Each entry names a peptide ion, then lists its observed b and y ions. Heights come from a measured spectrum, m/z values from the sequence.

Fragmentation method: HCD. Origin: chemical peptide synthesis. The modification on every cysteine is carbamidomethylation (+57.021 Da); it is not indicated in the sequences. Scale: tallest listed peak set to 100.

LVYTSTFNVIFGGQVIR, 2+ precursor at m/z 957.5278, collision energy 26
175.12:16.0 [y1]|213.16:25.4 [b2]|288.20:14.0 [y2]|376.22:6.6 [b3]|387.27:5.9 [y3]
477.27:20.1 [b4]|572.35:9.4 [y5]|629.37:62.7 [y6]|776.44:93.4 [y7]|851.45:26.9 [y15^2+]
889.53:100.0 [y8]|900.99:5.6 [y16^2+]|926.46:6.4 [b8]|988.59:29.2 [y9]|1025.53:33.9 [b9]
1102.64:66.0 [y10]|1138.61:5.2 [b10]|1249.71:49.0 [y11]|1350.75:34.2 [y12]|1437.78:38.1 [y13]
1538.83:18.2 [y14]|1701.90:16.5 [y15]

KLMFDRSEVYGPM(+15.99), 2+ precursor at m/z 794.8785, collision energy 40
166.05:45.9 [y1]|242.19:4.9 [b2]|263.11:100.0 [y2]|320.13:39.0 [y3]|483.19:4.7 [y4]
504.25:3.4 [b8^2+]|520.30:2.8 [b4]|635.32:3.0 [b10^2+]|635.32:3.0 [b5]|791.42:5.2 [b6]
1007.50:27.9 [b8]|1106.57:6.2 [b9]|1269.63:3.4 [b10]|1326.65:6.1 [b11]

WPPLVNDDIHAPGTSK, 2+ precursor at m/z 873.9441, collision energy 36
147.11:4.1 [y1]|234.14:9.8 [y2]|284.14:13.6 [b2]|335.19:6.6 [y3]|381.19:8.9 [b3]
392.21:6.2 [y4]|489.27:100.0 [y5]|494.28:4.9 [b4]|560.30:27.3 [y6]|593.34:1.6 [b5]
627.31:1.3 [y12^2+]|697.36:17.9 [y7]|732.38:10.7 [y14^2+]|780.90:27.2 [y15^2+]|810.45:10.3 [y8]
925.47:7.0 [y9]|1040.50:3.9 [y10]|1154.54:9.2 [y11]|1253.61:7.5 [y12]|1366.70:2.1 [y13]
1463.75:16.8 [y14]

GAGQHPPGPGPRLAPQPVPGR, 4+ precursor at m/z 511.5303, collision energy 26
129.07:9.0 [b2]|165.10:4.6 [y3^2+]|175.12:6.3 [y1]|186.09:1.2 [b3]|263.16:12.9 [y5^2+]
329.19:86.6 [y3]|375.72:0.8 [y7^2+]|428.26:5.6 [y4]|428.71:0.8 [b10^2+]|431.90:9.6 [b14^3+]
451.20:6.8 [b5]|464.25:7.4 [b15^3+]|506.94:9.2 [b16^3+]|525.31:90.4 [y5]|531.64:7.4 [y16^3+]
539.29:1.2 [b17^3+]|577.33:5.8 [y17^3+]|594.35:2.2 [y11^2+]|611.83:1.3 [b13^2+]|622.86:2.7 [y12^2+]
639.02:50.7 [y19^3+]|645.31:1.1 [b7]|647.34:98.6 [b14^2+]|671.39:2.9 [y13^2+]|695.87:14.6 [b15^2+]
699.90:1.1 [y14^2+]|702.33:7.5 [b8]|748.43:4.2 [y15^2+]|759.90:100.0 [b16^2+]|796.95:14.9 [y16^2+]

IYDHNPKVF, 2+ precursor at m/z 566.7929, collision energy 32
166.09:70.9 [y1]|265.15:61.1 [y2]|434.72:49.3 [b7^2+]|484.25:62.1 [b8^2+]|490.30:54.8 [y4]
510.25:39.7 [y8^2+]|529.24:31.9 [b4]|643.28:100.0 [b5]|856.43:34.4 [y7]|868.43:22.0 [b7]
1019.49:27.5 [y8]

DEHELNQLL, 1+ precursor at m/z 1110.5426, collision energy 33
382.14:54.5 [b3]|511.18:100.0 [b4]|624.26:34.4 [b5]|738.31:26.9 [b6]|866.36:24.7 [b7]
979.45:8.7 [b8]

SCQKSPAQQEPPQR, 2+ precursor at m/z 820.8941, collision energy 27
248.07:16.2 [b2]|497.28:61.6 [y4]|504.22:29.5 [b4]|591.26:45.5 [b5]|633.33:28.2 [y11^2+]
697.36:14.3 [y12^2+]|759.35:14.0 [b7]|953.48:11.3 [y8]|1050.53:100.0 [y9]|1137.56:53.6 [y10]
1144.51:26.4 [b10]

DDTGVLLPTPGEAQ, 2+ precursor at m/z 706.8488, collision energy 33
147.08:58.4 [y1]|218.11:16.0 [y2]|231.06:5.5 [b2]|332.11:4.8 [b3]|347.16:1.0 [y3]
389.13:18.0 [b4]|488.20:24.4 [b5]|501.23:100.0 [y5]|601.28:19.9 [b6]|602.28:13.2 [y6]
699.33:28.9 [y7]|714.37:5.6 [b7]|812.41:13.8 [y8]

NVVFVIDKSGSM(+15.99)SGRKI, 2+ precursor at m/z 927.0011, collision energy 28
214.12:88.8 [b2]|313.19:100.0 [b3]|460.26:76.2 [b4]|559.32:70.8 [b5]|647.84:22.4 [y12^2+]
770.91:78.7 [y14^2+]|820.45:64.2 [y15^2+]|861.45:65.5 [b16^2+]|938.47:61.8 [y9]|1002.56:31.5 [b9]
1066.57:57.8 [y10]|1181.59:75.7 [y11]|1294.68:63.7 [y12]|1540.82:26.8 [y14]

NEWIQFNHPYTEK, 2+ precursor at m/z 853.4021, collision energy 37
147.11:22.6 [y1]|244.09:68.6 [b2]|377.20:29.5 [y3]|430.17:83.1 [b3]|540.27:6.6 [y4]
543.26:4.7 [b4]|637.32:100.0 [y5]|774.38:18.2 [y6]|888.42:12.3 [y7]|1035.49:20.6 [y8]
1163.55:16.0 [y9]

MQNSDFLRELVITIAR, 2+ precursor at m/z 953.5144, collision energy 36
175.12:79.5 [y1]|246.16:7.8 [y2]|260.11:33.5 [b2]|460.29:10.4 [y4]|561.26:12.9 [b9^2+]
573.37:13.5 [y5]|665.91:100.0 [y11^2+]|723.43:9.4 [y12^2+]|785.52:12.2 [y7]|914.57:13.8 [y8]
1121.50:9.3 [b9]|1234.59:11.6 [b10]|1333.66:10.4 [b11]

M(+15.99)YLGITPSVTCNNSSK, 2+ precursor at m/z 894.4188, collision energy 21
147.11:0.7 [y1]|234.14:1.4 [y2]|311.11:26.4 [b2]|321.18:1.3 [y3]|424.19:39.6 [b3]
435.22:1.6 [y4]|481.21:19.1 [b4]|547.25:2.0 [y10^2+]|549.26:2.5 [y5]|594.30:37.3 [b5]
597.77:2.3 [y11^2+]|682.83:1.0 [y13^2+]|695.34:38.3 [b6]|709.29:4.1 [y6]|739.37:16.6 [y14^2+]
792.40:0.4 [b7]|810.34:14.2 [y7]|820.90:1.3 [y15^2+]|879.43:1.1 [b8]|909.41:2.5 [y8]
978.50:5.7 [b9]|996.44:3.4 [y9]|1079.54:1.5 [b10]|1093.49:100.0 [y10]|1194.54:80.4 [y11]
1239.57:0.8 [b11]|1307.63:9.6 [y12]|1353.62:0.6 [b12]|1364.65:44.5 [y13]|1467.66:0.7 [b13]
1477.73:10.3 [y14]|1554.69:0.9 [b14]|1641.72:0.4 [b15]

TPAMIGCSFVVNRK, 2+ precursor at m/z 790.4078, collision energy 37
147.11:11.5 [y1]|199.11:32.8 [b2]|270.14:75.1 [b3]|401.19:24.4 [b4]|417.26:4.9 [y3]
516.33:12.3 [y4]|615.39:13.1 [y5]|762.46:8.6 [y6]|849.49:14.8 [y7]|1009.52:18.5 [y8]
1066.55:100.0 [y9]|1179.63:47.5 [y10]|1310.67:16.2 [y11]|1381.71:19.2 [y12]